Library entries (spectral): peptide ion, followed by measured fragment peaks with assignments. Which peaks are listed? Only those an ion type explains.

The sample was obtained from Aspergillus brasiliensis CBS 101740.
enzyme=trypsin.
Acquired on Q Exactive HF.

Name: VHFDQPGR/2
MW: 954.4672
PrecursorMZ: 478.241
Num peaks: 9
70.066 43 immonium P
72.081 53 immonium V
110.071 81 immonium H
175.118 81 y(1)
237.133 100 b(2)
428.704 93 y(7) 2+
457.252 51 y(4)
572.271 50 y(5)
719.340 74 y(6)
Chance of being right: 99%